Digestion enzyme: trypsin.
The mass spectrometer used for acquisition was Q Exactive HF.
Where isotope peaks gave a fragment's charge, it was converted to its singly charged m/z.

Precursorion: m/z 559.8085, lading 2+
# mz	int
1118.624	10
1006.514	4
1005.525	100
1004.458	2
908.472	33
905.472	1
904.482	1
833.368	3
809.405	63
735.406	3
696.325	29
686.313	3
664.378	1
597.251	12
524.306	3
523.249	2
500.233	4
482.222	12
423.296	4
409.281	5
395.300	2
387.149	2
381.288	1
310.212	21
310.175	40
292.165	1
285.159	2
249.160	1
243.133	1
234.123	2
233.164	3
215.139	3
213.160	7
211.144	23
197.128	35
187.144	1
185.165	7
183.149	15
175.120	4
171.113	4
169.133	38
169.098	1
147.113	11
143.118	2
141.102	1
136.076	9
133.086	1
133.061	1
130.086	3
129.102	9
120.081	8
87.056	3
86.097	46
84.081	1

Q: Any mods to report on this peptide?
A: None to report.

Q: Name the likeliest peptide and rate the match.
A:
1. IPVLVDGDYK (prob. 0.99)

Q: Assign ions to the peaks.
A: y9 (1005.525) | y7 (809.405) | immonium L/I (86.097) | y2 (310.175) | int PV-CO (169.133) | int PV (197.128) | y8 (908.472) | y6 (696.325) | b2 (211.144) | b3 (310.212) | a2 (183.149) | y5 (597.251) | y4 (482.222) | y1 (147.113) | y1-H2O (129.102) | immonium Y (136.076) | int VL (213.160) | int VL-CO (185.165) | int PVLV (409.281) | b4 (423.296) | y1-NH3 (130.086) | int PVLVD (524.306) | a4 (395.300) | int VDGD (387.149) | immonium K-NH3 (84.081) | y2-H2O (292.165)

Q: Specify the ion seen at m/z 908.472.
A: m/z 908.472 corresponds to y8, i.e. the last 8 residues (VLVDGDYK), charge 1+.